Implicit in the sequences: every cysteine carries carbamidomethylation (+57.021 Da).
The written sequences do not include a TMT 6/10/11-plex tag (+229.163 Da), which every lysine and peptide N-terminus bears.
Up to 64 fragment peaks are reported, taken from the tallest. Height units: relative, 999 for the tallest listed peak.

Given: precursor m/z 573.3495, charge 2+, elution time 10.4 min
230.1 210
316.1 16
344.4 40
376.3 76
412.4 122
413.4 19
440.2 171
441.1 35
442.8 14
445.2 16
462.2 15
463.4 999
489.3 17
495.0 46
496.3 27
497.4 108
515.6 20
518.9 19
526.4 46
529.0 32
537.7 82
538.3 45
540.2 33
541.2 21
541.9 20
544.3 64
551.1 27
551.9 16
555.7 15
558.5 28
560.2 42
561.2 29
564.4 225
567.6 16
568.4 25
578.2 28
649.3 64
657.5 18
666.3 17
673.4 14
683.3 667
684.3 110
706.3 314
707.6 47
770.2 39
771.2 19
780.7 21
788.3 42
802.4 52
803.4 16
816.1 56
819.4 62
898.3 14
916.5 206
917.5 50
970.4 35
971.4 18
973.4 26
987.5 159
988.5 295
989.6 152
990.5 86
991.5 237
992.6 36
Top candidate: PIGADSK
Confidence: tentative, 50%
Close rivals: PLGADSK (tentative, 50%)
The sequence fits with Ile and with Leu.
Observed mass: 1144.684 Da
Marked peaks, taking the likeliest candidate: 376.3 -> y1 +K, 463.4 -> y2 +S, 578.2 -> y3 +D, 649.3 -> y4 +A, 706.3 -> y5 +G, 819.4 -> y6 +I, 440.2 -> b2 +PI, 497.4 -> b3 +G, 568.4 -> b4 +A, 683.3 -> b5 +D, 770.2 -> b6 +S, 802.4 -> y6-NH3, 412.4 -> a2, 564.4 -> parent-H2O 2+, 441.1 -> b2 M+1, 684.3 -> b5 M+1, 771.2 -> b6 M+1, 803.4 -> y6-NH3 M+1

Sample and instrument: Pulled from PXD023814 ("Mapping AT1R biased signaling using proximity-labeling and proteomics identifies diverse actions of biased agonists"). Sample organism: Homo sapiens. Sample details: material: cells (streptavidin-enriched proximity-labeled proteins); genotype: doxycycline-inducible AT1R-APEX overexpression; extract: biotin-streptavidin enrichment; method: TMT multiplexed labeling, Orbitrap. The protease used was trypsin. Peptide fragmentation: CID. Fragment masses are of low resolution, good to about 0.5 m/z.